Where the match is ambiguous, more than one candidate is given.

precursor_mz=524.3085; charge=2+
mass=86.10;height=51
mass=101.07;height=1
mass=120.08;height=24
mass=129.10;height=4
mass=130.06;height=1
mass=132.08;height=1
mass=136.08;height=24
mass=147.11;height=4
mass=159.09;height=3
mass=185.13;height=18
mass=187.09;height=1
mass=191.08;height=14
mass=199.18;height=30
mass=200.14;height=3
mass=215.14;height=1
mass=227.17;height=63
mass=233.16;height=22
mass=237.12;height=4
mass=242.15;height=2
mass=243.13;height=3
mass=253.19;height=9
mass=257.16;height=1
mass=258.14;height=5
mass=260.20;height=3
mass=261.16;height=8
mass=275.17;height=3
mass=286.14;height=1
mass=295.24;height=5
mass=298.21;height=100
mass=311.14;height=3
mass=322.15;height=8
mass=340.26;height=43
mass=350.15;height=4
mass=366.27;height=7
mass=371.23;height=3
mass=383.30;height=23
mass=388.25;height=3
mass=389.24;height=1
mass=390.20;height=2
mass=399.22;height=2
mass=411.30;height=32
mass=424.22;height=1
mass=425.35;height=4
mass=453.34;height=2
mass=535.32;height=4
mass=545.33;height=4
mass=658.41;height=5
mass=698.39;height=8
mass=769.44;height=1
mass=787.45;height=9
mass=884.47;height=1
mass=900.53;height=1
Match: FLEIGVELK - very strong, 99%
Chemical formula: C50H82N10O14
Calculated mass: 1046.6012 Da
Precursor error: +1.2 ppm
Matched intensity: 25%
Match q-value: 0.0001
Protein match: Eukaryotic translation initiation factor 3 subunit A (RPG1, P38249)
Residues: 55-63
Precursor neutral mass: 1046.602 Da
Fragment ions: Imm-L/I (86.10), Imm-F (120.08), y1-H2O (129.10), y1 (147.11), a2 (233.16), y2 (260.20), b2 (261.16), internal-GVE (286.14), y3-H2O (371.23), y3 (389.24), b3 (390.20), internal-EIGV (399.22), y5 (545.33), y6 (658.41), y7-H2O (769.44), y7 (787.45), y8 (900.53)

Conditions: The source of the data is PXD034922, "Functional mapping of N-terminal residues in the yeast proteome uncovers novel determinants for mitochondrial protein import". Taxon: Saccharomyces cerevisiae. Sample details: strain: BY4741; material: cells; genotype: NAT3-protein A tagged; treatment: bait Nat3p (NatB); extract: IgG affinity purification of translating ribosomes (sel-TRAP). The proteins underwent trypsin digestion. MS instrument: Q Exactive | fragmentation: HCD.